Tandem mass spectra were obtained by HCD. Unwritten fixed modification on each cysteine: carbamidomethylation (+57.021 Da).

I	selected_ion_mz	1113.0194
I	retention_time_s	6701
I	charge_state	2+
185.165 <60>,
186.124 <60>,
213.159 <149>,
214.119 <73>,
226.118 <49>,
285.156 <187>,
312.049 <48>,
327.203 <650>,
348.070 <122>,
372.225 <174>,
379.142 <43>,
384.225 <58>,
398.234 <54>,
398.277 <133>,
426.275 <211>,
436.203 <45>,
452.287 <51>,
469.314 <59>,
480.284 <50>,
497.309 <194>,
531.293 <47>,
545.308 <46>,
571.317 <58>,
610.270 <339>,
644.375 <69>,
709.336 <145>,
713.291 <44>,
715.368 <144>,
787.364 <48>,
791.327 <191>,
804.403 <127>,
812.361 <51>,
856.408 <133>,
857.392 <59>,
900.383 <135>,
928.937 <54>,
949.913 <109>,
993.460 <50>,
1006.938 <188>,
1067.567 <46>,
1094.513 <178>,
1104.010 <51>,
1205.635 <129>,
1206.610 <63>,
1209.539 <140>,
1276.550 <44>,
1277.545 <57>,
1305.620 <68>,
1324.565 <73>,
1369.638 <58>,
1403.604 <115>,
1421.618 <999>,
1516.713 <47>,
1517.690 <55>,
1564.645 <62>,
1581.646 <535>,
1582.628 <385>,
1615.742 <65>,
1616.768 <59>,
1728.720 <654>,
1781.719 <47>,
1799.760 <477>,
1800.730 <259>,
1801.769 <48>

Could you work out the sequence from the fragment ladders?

Taking the precursor at m/z 1113.0194 with its charge of 2+, we get a neutral mass of 2224.024 Da.

y-ion series, C-terminus onward, starting at 19.018 (water plus a proton):
y? 436.203: +417.185 = an open gap
y? 610.270: +174.067 = tentatively S + S
y? 709.336: +99.066 = V
y? 856.408: +147.072 = F
y? 993.460: +137.052 = H
y? 1094.513: +101.053 = T
y? 1209.539: +115.026 = D
y? 1324.565: +115.026 = D
y? 1421.618: +97.053 = P
y? 1581.646: +160.028 = C(+57.02)
y? 1728.720: +147.074 = F
y? 1799.760: +71.040 = A
Gap from the last y ion to MH+: 425.27 = an open gap

From the N-terminus, the b series, with one proton (1.007) as its origin:
b2 213.159: +212.152 = a gap that may be L/I + V (this step gives no order)
b3 327.203: +114.044 = N
b4 426.275: +99.072 = V
b5 497.309: +71.034 = A
b6 644.375: +147.066 = F
b7 804.403: +160.028 = C(+57.02)
b? 1615.742: +811.339 = an open gap

Sequence with mass gaps: {212.152}NVAFCPDDTHFV{174.067}{417.185}.

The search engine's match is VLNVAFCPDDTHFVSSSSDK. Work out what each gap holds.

VL weighs 212.152, for the gap of 212.152.
SS weighs 174.064, for the gap of 174.067.
SSDK weighs 417.186, for the gap of 417.185.
Total: 2224.011 Da calculated, 2224.024 Da from the precursor.

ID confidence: 0.99
Fragment matches: 436.203 is y4 | 610.270 is y6 | 709.336 is y7 | 856.408 is y8 | 993.460 is y9 | 1094.513 is y10 | 1209.539 is y11 | 1324.565 is y12 | 1421.618 is y13 | 1581.646 is y14 | 791.327 is y14^2+ | 1728.720 is y15 | 1799.760 is y16 | 900.383 is y16^2+ | 949.913 is y17^2+ | 1006.938 is y18^2+ | 213.159 is b2 | 327.203 is b3 | 426.275 is b4 | 497.309 is b5 | 644.375 is b6 | 804.403 is b7 | 1615.742 is b14 | 1403.604 is y13-H2O | 480.284 is b5-NH3 | 185.165 is a2 | 398.277 is a4 | 469.314 is a5 | 1104.010 is precursor-H2O^2+ | 186.124 is internal NV-CO | 214.119 is internal NV | 285.156 is internal NVA | 379.142 is internal AFC | 713.291 is internal PDDTHF